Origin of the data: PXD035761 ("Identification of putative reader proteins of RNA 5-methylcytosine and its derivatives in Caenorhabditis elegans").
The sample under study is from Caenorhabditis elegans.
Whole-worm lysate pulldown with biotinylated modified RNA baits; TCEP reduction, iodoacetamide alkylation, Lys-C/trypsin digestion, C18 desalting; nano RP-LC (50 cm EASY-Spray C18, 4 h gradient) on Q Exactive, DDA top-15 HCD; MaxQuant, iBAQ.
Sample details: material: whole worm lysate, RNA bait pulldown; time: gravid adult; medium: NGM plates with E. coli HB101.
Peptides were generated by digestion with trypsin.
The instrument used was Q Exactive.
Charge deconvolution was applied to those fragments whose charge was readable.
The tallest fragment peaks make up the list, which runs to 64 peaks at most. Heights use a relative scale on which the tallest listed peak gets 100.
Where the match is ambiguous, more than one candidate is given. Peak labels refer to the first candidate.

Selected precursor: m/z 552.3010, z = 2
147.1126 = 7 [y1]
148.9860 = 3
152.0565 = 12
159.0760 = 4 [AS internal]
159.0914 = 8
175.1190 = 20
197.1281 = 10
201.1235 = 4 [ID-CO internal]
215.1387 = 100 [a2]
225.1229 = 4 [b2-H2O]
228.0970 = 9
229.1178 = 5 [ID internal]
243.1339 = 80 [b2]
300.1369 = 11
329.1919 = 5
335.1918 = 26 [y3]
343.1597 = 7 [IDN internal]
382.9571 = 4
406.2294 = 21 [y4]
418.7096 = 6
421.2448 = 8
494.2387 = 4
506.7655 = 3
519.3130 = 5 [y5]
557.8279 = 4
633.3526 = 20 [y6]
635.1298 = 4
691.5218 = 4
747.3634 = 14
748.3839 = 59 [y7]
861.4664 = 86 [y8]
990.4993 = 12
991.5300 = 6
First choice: LEIDNLASTK
Chance of being right: 0.99
Mass error: +0.4 ppm | Explained intensity: 74% | Bonds covered: 7 of 9 | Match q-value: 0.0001 | Source protein: Non-muscle myosin heavy chain II (nmy-2, Q22869) | Protein positions: 1519-1528